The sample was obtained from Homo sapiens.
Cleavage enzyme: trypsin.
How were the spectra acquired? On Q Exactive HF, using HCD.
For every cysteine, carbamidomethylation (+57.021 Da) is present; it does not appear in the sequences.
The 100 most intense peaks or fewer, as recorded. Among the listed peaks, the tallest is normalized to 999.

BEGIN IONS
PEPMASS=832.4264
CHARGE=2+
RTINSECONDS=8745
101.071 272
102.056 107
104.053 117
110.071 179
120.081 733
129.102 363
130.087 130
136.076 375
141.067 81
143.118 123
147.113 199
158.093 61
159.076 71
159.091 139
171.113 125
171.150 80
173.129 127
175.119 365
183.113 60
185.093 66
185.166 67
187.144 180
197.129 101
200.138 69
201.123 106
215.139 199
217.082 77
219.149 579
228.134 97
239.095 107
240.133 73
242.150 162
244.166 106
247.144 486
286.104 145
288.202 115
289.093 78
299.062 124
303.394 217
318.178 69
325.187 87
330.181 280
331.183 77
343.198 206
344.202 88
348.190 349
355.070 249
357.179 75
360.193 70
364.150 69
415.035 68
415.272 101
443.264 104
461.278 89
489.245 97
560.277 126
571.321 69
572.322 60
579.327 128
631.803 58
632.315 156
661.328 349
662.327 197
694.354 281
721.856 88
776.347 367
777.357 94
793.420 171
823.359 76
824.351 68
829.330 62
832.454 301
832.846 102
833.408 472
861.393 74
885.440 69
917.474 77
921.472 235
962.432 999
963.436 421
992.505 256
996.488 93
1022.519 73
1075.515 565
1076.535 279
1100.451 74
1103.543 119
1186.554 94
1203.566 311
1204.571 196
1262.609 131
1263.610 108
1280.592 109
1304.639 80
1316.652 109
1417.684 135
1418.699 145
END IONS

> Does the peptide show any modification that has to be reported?
No.

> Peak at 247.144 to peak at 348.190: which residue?
The difference is 101.046, which corresponds to threonine (T), residue mass 101.048.

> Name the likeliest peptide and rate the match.
FVTLQIWDTAGQER, high, 99%

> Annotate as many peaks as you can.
[(101.071, "imm Q"), (102.056, "imm E"), (120.081, "imm F"), (158.093, "y(1)-NH3"), (159.091, "imm W"), (173.129, "int. VT-CO"), (175.119, "y(1)"), (183.113, "int. VT-H2O"), (187.144, "int. TL-CO"), (197.129, "int. TL-H2O"), (201.123, "int. VT"), (215.139, "int. TL"), (217.082, "int. DT"), (219.149, "a(2)"), (242.150, "int. LQ"), (247.144, "b(2)"), (325.187, "int. TLQ-H2O"), (330.181, "b(3)-H2O"), (331.183, "b(3)-H2O M+1"), (343.198, "int. TLQ"), (344.202, "int. TLQ M+1"), (348.190, "b(3)"), (443.264, "b(4)-H2O"), (461.278, "b(4)"), (489.245, "y(4)"), (560.277, "y(5)"), (571.321, "b(5)-H2O"), (661.328, "y(6)"), (662.327, "y(6) M+1"), (776.347, "y(7)"), (777.357, "y(7) M+1"), (962.432, "y(8)"), (963.436, "y(8) M+1"), (1075.515, "y(9)"), (1186.554, "y(10)-NH3"), (1203.566, "y(10)"), (1204.571, "y(10) M+1"), (1316.652, "y(11)"), (1417.684, "y(12)"), (1418.699, "y(12) M+1")]

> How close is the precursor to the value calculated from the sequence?
Error in ppm: +1.0 (calculated m/z 832.4256).

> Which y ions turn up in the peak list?
y1, y4, y5, y6, y7, y8, y9, y10, y11 and y12.

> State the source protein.
Ras-related protein Rab-9B (RAB9B, Q9NP90), residues 55 to 68.

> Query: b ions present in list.
b2, b3 and b4.